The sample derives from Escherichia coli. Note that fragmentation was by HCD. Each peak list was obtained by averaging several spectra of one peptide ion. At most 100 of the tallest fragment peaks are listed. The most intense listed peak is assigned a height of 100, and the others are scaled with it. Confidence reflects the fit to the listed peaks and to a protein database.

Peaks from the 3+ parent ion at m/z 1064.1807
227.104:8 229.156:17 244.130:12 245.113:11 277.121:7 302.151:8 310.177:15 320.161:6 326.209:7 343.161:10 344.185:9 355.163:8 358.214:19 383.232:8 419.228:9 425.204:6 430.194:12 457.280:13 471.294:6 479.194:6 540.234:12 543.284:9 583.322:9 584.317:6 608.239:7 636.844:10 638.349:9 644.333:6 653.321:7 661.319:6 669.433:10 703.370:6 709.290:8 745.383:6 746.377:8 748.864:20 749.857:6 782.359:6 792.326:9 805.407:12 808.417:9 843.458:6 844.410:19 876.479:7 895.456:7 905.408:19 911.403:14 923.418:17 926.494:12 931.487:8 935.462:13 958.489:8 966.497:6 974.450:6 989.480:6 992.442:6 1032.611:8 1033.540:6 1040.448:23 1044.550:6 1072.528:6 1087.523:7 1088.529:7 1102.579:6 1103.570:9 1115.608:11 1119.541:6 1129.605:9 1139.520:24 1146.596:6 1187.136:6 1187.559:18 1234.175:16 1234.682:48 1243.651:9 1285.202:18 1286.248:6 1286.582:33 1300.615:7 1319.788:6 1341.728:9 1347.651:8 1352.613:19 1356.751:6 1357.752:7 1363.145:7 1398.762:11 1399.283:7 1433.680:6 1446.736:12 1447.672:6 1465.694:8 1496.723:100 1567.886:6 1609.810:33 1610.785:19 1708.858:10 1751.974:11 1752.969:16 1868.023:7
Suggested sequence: AM(ox)FEETTLSLN(deam)DLVLPIFVEEEIDDYK
ID confidence: high
PTMs: oxidation on M2 and deamidation on N11; Formula: C144H220N28O51S; Explained intensity: 29%; Cleavages seen: 10 of 26; Protein: Delta-aminolevulinic acid dehydratase (hemB, P0ACB2); Protein positions: 19-45; Species: Escherichia coli
Fragment matches: 302.151 (b3-CH4SO) | 310.177 (y2) | 358.214 (int. PIF) | 425.204 (y3) | 457.280 (int. PIFV) | 471.294 (int. LPIF) | 540.234 (y4) | 653.321 (y5) | 748.864 (y12 2+) | 782.359 (y6) | 805.407 (y13 2+) | 911.403 (y7) | 1040.448 (y8) | 1286.582 (y10) | 1496.723 (y12) | 1609.810 (y13)